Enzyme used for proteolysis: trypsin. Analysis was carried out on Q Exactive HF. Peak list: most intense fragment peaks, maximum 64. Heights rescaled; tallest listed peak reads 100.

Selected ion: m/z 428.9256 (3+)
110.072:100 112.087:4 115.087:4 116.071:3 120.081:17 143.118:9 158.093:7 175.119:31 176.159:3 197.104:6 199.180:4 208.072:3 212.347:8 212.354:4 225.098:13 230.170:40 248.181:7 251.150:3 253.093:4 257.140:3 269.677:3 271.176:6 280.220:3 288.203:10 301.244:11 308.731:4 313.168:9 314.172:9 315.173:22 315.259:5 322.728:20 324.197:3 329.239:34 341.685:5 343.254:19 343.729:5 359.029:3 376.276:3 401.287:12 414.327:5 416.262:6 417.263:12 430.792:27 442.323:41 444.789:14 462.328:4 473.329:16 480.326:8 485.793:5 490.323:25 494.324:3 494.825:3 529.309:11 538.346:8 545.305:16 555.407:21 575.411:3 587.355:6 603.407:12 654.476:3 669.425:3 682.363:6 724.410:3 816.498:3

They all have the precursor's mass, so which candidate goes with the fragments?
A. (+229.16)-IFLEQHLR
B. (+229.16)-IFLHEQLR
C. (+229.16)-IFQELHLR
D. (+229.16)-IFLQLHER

The peptide is (+229.16)-IFLHEQLR (B).

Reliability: 99%
Marked peaks: 110.072 Imm-H; 230.170 whole tag; 175.119 y1; 490.323 b2; 343.254 b1; 120.081 Imm-F; 545.305 y4; 603.407 b3; 288.203 y2; 158.093 y1-NH3; 271.176 y2-NH3; 416.262 y3; 682.363 y5; 315.259 a1; 341.685 y5^2; 112.087 Imm-R-NH3; 462.328 a2; 575.411 a3